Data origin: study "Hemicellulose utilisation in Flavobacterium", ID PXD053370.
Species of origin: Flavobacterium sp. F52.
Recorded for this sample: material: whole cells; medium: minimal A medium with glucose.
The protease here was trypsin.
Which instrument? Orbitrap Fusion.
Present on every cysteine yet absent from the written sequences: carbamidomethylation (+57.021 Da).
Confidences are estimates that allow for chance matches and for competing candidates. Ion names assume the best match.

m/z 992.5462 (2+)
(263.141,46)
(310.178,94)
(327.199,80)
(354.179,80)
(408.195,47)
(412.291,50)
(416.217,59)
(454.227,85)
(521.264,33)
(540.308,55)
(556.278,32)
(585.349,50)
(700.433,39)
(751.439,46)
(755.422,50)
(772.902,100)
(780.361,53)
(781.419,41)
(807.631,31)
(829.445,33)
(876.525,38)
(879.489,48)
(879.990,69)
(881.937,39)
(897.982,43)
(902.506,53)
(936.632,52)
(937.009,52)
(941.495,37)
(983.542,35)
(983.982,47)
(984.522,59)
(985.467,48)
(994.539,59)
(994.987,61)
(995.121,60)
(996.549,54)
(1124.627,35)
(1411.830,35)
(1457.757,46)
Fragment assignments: 310.18 (y2 +YK); 781.42 (y6); 996.55 (y8 +SK); 1124.63 (y10 +GA); 1457.76 (y13 +GIY); 772.90 (y14^2+ +S); 829.45 (y15^2+ +I); 327.20 (b3 +INV); 755.42 (b15-H2O^2+); 983.54 (p-H2O^2+)
Proposed peptides:
- INVISGIYGASKPNLFYK | good
Mods: none
Formula: C94H146N22O25
Calculated monoisotopic mass: 1983.0829 Da
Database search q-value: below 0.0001
Order not shown by the fragments: I1-V3, G6-Y8, G9-A10, S11-K12, P13-F16, Y17-K18